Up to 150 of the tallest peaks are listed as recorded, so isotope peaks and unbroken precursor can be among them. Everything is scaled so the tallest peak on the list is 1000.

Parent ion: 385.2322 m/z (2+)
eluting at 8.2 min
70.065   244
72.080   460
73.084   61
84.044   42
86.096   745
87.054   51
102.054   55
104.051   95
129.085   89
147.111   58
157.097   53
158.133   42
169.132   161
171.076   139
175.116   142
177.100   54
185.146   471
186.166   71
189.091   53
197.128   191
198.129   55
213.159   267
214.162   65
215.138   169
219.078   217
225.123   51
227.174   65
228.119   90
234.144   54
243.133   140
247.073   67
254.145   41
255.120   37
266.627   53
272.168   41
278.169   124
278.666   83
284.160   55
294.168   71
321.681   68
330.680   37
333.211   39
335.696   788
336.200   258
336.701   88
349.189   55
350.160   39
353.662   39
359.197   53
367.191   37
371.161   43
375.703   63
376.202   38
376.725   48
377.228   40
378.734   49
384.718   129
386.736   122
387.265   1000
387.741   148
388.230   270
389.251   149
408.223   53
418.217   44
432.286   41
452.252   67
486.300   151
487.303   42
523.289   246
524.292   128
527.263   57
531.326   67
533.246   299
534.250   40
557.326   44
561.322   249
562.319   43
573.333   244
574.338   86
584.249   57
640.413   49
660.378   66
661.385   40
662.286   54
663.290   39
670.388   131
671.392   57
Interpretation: VPSPTIR (98%)
Mods: none | Formula: C34H60N10O10 | Theoretical neutral mass: 768.4494 Da | Matched intensity: 39% | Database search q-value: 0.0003
Labelled peaks: y1 +R (175.116), y3 +TI (389.251), y4 +P (486.300), y5 +S (573.333), y6 +P (670.388), y6(2+) (335.696), b2 +VP (197.128), b3 +S (284.160), y5-H2O(2+) (278.169), a2 (169.132), parent-NH3(2+) (376.725), imm P (70.065), imm V (72.080), imm L/I (86.096), imm V iso1 (73.084), b2 iso1 (198.129), y6(2+) iso1 (336.200), y6(2+) iso2 (336.701), parent-NH3(2+) iso1 (377.228), y4 iso1 (487.303), y5 iso1 (574.338), y6 iso1 (671.392)

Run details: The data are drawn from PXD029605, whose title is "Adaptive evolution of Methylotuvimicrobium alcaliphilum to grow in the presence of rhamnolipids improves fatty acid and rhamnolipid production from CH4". Species of origin: Methylotuvimicrobium alcaliphilum 20Z. The study asks how a Methylotuvimicrobium alcaliphilum strain adapted by laboratory evolution to tolerate rhamnolipids differs from its parent when grown on methane without rhamnolipids. The wild-type and adapted (DASS) strains were grown in triplicate in Pi medium under methane–air, and cells were harvested at 24 and 48 h for whole-proteome analysis. Proteomic results were combined with metabolite and fatty acid measurements. Recorded for this sample: material: cells; medium: Pi medium with methane. Proteins were cut into peptides with trypsin. The peptides were measured on 6550 iFunnel Q-TOF LC/MS.